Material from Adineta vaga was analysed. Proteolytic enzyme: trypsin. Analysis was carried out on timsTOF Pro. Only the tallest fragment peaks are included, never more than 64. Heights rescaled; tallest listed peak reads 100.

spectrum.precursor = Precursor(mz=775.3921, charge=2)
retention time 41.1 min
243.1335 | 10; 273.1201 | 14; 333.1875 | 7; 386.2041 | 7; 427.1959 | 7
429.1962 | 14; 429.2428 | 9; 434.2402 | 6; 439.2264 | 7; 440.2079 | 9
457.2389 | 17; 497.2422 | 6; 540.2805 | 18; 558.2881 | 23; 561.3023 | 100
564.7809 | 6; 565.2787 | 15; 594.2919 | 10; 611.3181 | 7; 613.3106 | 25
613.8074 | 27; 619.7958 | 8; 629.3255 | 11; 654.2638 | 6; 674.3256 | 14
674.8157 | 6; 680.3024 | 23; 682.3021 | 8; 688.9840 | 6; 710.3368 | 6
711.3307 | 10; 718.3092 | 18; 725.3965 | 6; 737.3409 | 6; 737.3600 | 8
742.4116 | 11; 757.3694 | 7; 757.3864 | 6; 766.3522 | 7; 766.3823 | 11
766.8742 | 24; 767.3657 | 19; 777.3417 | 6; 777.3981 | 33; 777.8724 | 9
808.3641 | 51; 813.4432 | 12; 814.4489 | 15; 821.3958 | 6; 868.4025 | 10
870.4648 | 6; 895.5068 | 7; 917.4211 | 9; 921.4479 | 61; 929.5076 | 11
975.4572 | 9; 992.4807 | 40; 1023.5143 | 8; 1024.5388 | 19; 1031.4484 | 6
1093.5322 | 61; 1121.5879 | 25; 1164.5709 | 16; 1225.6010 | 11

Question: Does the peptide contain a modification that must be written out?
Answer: The answer is no.

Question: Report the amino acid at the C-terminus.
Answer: Arginine, i.e. R.

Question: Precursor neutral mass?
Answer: By the relation M = (m/z − 1.00728) × 2, M is 1548.770 Da.

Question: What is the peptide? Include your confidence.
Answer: LASNATALQDMTGTR
Probability: 99%

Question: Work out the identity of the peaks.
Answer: int(ASN) 273.1201, y3 333.1875, b4 386.2041, a5 429.2428, y4 434.2402, b5-H2O 439.2264, b5 457.2389, b6-H2O 540.2805, b6 558.2881, y5 565.2787, b7-H2O 611.3181, b7 629.3255, y13-H2O++ 674.3256, y13-NH3++ 674.8157, y6 680.3024, y14-NH3++ 710.3368, b8 742.4116, precursor-H2O++ 766.3823, precursor-NH3++ 766.8742, y7 808.3641, b9 870.4648, y8 921.4479, y9-NH3 975.4572, y9 992.4807, y10 1093.5322, y11 1164.5709

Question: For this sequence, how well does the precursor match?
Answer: Error in ppm: +8.4 (calculated m/z 775.3856).

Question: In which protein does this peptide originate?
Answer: Uncharacterized protein (EDS130_LOCUS41995, A0A815SNN5, Adineta ricciae), residues 876 to 890 (other genes whose proteins hold it: 1).